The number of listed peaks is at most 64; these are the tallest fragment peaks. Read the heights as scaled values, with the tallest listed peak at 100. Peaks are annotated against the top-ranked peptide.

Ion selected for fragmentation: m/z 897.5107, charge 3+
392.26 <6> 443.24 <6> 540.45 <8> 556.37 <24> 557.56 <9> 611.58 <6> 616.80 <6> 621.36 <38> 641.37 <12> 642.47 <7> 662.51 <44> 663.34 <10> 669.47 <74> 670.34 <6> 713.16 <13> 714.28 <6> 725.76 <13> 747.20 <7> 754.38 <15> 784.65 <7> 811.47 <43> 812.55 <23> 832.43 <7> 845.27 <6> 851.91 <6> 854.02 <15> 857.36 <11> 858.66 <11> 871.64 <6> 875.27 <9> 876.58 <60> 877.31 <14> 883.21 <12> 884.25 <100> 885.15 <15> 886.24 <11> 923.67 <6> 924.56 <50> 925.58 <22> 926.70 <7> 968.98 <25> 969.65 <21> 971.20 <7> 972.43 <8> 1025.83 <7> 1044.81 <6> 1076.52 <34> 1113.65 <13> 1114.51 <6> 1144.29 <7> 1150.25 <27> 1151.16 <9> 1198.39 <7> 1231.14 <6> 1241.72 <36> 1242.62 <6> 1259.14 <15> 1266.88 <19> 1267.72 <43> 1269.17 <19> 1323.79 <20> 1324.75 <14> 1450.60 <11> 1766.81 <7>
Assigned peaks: 1113.65 [y5]; 1323.79 [y7 +PL]; 662.51 [y7 2+]; 713.16 [y8 2+ +T]; 884.25 [y12 2+]; 968.98 [y14 2+ +GL]; 1025.83 [y15 2+ +L]; 1076.52 [y16 2+ +T]; 540.45 [b2 +(+229.16)-YF]; 641.37 [b3 +T]; 754.38 [b4 +L]; 811.47 [b5 +G]; 924.56 [b6 +L]; 642.47 [b3 M+1]; 812.55 [b5 M+1]; 925.58 [b6 M+1]; 1114.51 [y5 M+1]; 1324.75 [y7 M+1]
Peptide candidates:
* (+229.16)-YFTLGLPTGSTPLGC(+57.02)YK(+229.16)K(+229.16)	99%
Formula: C117[13C]12H203N24[15N]3O32S | Calculated mass: 2689.5122 Da | Mass error: -0.7 ppm | Matched intensity: 41%

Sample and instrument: Sample species: Homo sapiens. Proteolysis was carried out with trypsin. These are CID spectra acquired on Orbitrap Fusion Lumos. Fragment m/z values are accurate only to about 0.5.